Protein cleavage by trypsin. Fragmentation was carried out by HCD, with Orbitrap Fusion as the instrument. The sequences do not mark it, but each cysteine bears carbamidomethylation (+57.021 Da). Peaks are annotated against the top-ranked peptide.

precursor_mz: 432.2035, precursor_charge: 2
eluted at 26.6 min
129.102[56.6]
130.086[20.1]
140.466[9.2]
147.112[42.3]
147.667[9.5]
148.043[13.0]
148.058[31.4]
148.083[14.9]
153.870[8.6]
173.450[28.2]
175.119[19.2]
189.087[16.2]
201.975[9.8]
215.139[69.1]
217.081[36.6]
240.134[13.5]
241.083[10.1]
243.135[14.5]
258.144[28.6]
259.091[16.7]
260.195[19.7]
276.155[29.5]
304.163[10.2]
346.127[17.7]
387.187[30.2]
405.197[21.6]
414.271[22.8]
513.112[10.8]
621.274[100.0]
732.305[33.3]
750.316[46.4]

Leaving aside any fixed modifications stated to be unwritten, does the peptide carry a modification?
None to report.

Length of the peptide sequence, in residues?
It has 7 residues.

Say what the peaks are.
y1 +K 147.112
y2 +E 276.155
y3 +E 405.197
y5 +SE 621.274
y6 +E 750.316
b2 +LE 243.135
y1-H2O 129.102
y1-NH3 130.086
y2-H2O 258.144
y3-H2O 387.187
y6-H2O 732.305
a2 215.139
ES-CO internal 189.087
ES internal 217.081
EE-H2O internal 241.083
EE internal 259.091
ESE internal 346.127

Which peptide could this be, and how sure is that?
LESEEEK
Assignment confidence: 98%
Also possible: none in contention

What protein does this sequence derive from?
RNA-binding protein 5 (RBM5, P52756), residues 634 to 640.

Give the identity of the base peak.
The peak at m/z 621.274 is assigned to y5, which represents the last 5 residues (SEEEK), charge 1+.

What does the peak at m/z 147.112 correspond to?
That's y1 at m/z 147.112, in other words the last residue (K), charge 1+.

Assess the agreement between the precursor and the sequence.
+0.5 ppm, based on a calculated m/z of 432.2033.